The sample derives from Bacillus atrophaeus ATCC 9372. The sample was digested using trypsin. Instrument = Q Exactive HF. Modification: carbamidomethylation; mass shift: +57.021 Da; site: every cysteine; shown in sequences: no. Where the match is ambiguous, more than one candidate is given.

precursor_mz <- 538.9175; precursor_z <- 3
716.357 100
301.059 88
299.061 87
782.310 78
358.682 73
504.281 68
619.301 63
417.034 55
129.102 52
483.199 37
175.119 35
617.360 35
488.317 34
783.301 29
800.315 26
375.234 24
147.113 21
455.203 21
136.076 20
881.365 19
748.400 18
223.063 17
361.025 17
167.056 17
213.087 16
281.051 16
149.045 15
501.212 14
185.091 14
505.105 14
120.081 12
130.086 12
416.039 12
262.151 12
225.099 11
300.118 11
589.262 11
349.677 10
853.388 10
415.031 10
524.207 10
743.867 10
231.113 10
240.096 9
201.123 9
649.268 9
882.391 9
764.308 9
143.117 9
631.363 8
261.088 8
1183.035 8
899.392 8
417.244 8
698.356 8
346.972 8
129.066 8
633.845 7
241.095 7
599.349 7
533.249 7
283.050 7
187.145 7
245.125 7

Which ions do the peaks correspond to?
175.119: y1, 417.244: y3, 504.281: y4, 619.301: y5, 716.357: y6, 358.682: y6++, 501.212: b4, 800.315: b7, 899.392: b8, 698.356: y6-H2O, 349.677: y6-H2O++, 483.199: b4-H2O, 782.310: b7-H2O, 881.365: b8-H2O, 533.249: p-NH3+++, 300.118: int. PSD, 120.081: immonium F

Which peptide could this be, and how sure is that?
* EFSHPSDVPDSLER, very high, 99%

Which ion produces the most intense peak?
The peak at m/z 716.357 is assigned to y6, which represents the last 6 residues (PDSLER), charge 1+.